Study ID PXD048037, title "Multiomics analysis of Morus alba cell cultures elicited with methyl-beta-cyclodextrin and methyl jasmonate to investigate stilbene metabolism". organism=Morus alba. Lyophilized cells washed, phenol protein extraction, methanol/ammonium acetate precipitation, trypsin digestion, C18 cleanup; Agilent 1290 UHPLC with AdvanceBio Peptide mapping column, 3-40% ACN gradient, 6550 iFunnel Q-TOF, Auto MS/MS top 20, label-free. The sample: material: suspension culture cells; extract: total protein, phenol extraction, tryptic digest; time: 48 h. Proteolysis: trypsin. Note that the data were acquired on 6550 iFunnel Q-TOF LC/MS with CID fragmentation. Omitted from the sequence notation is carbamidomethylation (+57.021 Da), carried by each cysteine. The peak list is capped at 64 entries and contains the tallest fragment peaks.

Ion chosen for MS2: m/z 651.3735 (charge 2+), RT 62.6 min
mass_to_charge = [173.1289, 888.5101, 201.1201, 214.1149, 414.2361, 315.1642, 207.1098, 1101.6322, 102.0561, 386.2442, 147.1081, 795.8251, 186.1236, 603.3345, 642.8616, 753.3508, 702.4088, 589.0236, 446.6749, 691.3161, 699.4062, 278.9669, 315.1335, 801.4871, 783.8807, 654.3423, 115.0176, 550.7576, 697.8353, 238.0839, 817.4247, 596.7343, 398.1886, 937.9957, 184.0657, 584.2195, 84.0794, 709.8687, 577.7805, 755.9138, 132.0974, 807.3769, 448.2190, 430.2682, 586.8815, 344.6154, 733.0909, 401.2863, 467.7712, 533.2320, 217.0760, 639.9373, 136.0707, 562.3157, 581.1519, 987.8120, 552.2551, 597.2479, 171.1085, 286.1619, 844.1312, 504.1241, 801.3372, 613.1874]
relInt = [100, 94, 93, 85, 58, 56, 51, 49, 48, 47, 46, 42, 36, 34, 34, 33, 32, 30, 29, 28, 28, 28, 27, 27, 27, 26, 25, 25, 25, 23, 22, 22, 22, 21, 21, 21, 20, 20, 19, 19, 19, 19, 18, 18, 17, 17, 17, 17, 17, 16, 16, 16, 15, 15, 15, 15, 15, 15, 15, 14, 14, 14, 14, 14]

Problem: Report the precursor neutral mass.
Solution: First m/z − 1.00728, then × 2: 1300.732 Da.

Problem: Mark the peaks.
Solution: [(603.3345, "y5"), (702.4088, "y6 +V"), (801.4871, "y7 +V"), (888.5101, "y8 +S"), (1101.6322, "y10 +NV"), (201.1201, "b2 +TV"), (315.1642, "b3 +N"), (414.2361, "b4 +V"), (699.4062, "b7 +SVV"), (173.1289, "a2"), (642.8616, "precursor-NH3++")]

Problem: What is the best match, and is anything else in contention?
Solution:
1. TVNVSVVDLTVR	99%

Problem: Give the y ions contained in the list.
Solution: y5, y6, y7, y8 and y10.